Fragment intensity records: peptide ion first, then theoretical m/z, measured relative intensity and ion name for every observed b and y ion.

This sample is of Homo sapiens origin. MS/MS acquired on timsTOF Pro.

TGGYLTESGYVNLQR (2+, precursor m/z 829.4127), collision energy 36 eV
216.098  1000 "b3"
379.161  198 "b4"
416.262  489 "y3"
492.245  590 "b5"
530.305  336 "y4"
593.293  433 "b6"
629.373  428 "y5"
722.336  475 "b7"
792.436  309 "y6"
809.368  456 "b8"
849.458  152 "y7"
936.490  401 "y8"
1029.452  230 "b10"
1065.532  101 "y9"
1166.580  373 "y10"
1279.664  290 "y11"
1355.648  378 "b13"
1442.727  198 "y12"

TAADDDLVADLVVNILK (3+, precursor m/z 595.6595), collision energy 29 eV
586.392  970 "y5"
589.210  420 "b6"
685.461  230 "y6"
702.294  1000 "b7"
801.362  580 "b8"
913.572  780 "y8"

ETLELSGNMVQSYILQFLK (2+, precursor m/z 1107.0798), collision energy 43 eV
407.265  782 "y3"
586.308  653 "b5"
673.340  752 "b6"
730.362  584 "b7"
761.492  1000 "y6"
844.405  277 "b8"
1011.587  871 "y8"
1074.514  881 "b10"
1139.646  456 "y9"

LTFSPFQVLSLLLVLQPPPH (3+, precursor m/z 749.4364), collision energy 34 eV
253.130  632 "y2"
350.182  649 "y3"
447.235  661 "y4"
575.294  655 "y5"
688.378  216 "y6"
787.446  409 "y7"
821.419  1000 "b7"
899.535  269 "y16++"
900.530  462 "y8"
920.488  392 "b8"
1013.614  404 "y9"
1326.814  368 "y12"

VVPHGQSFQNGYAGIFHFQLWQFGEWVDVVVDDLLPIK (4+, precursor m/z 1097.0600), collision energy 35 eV
357.250  269 "y3"
470.334  631 "y4"
583.418  756 "y5"
698.445  869 "y6"
813.472  56 "y7"
912.540  150 "y8"
1011.608  269 "y9"
1094.538  350 "b10"
1110.677  819 "y10"
1225.704  337 "y11"
1345.159  1000 "b23++"
1531.230  575 "b26++"

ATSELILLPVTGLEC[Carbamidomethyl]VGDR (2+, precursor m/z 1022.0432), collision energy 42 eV
347.167  949 "y3"
389.167  897 "b4"
502.251  940 "b5"
606.266  923 "y5"
615.335  658 "b6"
728.419  974 "b7"
735.309  1000 "y6"
841.503  949 "b8"
905.415  521 "y8"
1006.462  316 "y9"
1037.624  316 "b10"
1105.531  667 "y10"
1202.583  350 "y11"
1315.667  581 "y12"

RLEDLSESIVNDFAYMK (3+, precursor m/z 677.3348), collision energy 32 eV
278.153  226 "y2"
357.693  198 "b6++"
399.235  191 "b3"
422.214  377 "b7++"
441.217  150 "y3"
444.700  139 "y7++"
465.730  247 "b8++"
494.234  99 "y8++"
512.254  193 "y4"
514.262  403 "b4"
522.272  97 "b9++"
550.776  161 "y9++"
571.806  167 "b10++"
594.292  196 "y10++"
627.346  613 "b5"
659.322  108 "y5"
686.341  156 "b12++"
702.329  116 "y12++"
714.378  309 "b6"
774.349  221 "y6"
795.394  154 "b14++"
843.421  116 "b7"
888.392  349 "y7"
930.453  212 "b8"
987.460  1000 "y8"
1043.537  264 "b9"
1100.544  283 "y9"
1142.605  140 "b10"
1187.577  283 "y10"

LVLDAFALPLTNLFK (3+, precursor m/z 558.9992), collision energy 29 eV
294.181  200 "y2"
326.244  783 "b3"
416.750  1000 "y7++"
441.271  342 "b4"
473.292  200 "y8++"
512.308  875 "b5"
521.308  242 "y4"
622.356  617 "y5"
659.376  658 "b6"
730.413  517 "b7"
735.440  517 "y6"
832.493  383 "y7"
945.577  500 "y8"
1016.614  558 "y9"

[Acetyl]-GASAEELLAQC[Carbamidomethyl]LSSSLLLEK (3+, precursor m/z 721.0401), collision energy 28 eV
276.155  315 "y2"
329.146  315 "b4"
351.723  711 "y6++"
389.239  900 "y3"
458.188  352 "b5"
502.324  478 "y4"
702.440  1000 "y6"

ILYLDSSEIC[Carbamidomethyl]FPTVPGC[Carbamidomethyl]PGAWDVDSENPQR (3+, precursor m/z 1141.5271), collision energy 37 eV
400.230  244 "y3"
514.273  355 "y4"
735.834  472 "y13++"
845.375  305 "y7"
892.886  1000 "y16++"
1034.540  355 "b9"
1041.471  482 "y19++"
1194.571  142 "b10"
1341.640  513 "b11"
1470.661  223 "y13"